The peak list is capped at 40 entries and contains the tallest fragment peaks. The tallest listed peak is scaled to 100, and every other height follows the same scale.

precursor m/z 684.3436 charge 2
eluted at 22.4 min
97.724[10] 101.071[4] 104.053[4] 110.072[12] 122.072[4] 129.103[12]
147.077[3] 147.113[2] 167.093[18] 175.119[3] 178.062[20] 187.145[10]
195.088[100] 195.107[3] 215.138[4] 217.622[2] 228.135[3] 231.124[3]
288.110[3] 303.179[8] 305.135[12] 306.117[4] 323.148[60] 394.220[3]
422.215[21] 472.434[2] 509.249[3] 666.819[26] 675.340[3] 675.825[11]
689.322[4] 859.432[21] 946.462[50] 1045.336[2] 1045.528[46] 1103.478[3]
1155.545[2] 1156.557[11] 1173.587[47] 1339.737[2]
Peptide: GHQVSGIQEEAGR [99%]
Calculated mass: 1366.6589 Da
Precursor error: +10.0 ppm
Share of listed intensity explained: 79%
Cleavages seen: 7 of 12
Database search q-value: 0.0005
Organism: Nematostella vectensis
Stretches of unproven order: G1-H2, G6-I7, Q8-E10, A11-G12
Annotated peaks: 101.071 -> Imm-Q, 110.072 -> Imm-H, 167.093 -> a2, 175.119 -> y1, 195.088 -> b2, 228.135 -> int QV, 303.179 -> y3, 305.135 -> b3-H2O, 306.117 -> b3-NH3, 323.148 -> b3, 394.220 -> a4, 422.215 -> b4, 509.249 -> b5, 675.340 -> precursor-H2O++, 675.825 -> precursor-NH3++, 689.322 -> y6, 859.432 -> y8, 946.462 -> y9, 1045.528 -> y10, 1156.557 -> y11-NH3, 1173.587 -> y11

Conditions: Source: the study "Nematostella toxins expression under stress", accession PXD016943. The sample material stems from Nematostella vectensis. Sample details: material: whole polyps (3 females pooled); strain: North Carolina population; treatment: control (20 °C, normal conditions). The digest was prepared with trypsin. Spectra were acquired by HCD fragmentation; the instrument was Q Exactive.